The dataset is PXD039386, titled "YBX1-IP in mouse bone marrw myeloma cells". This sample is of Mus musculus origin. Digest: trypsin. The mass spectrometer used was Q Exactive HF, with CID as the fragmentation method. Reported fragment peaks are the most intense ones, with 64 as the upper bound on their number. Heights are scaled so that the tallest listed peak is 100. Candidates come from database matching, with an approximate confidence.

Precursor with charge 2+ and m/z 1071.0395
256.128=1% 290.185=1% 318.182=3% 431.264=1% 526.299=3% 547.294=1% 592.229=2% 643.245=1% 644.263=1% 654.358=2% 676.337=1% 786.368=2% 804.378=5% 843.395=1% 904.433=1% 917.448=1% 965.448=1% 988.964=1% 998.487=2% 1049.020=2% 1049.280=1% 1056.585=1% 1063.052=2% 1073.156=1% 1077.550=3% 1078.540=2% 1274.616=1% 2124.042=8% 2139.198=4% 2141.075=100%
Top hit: (cam)-FIIDEELFGQTHQHELK
Certainty: 40%
Measured neutral mass: 2140.064 Da
Fragment ions: y4 at 526.299, y5 at 654.358, y9 at 1077.550, b2 at 318.182, b3 at 431.264, b6 at 804.378, b6-H2O at 786.368, a2 at 290.185, precursor at 2141.075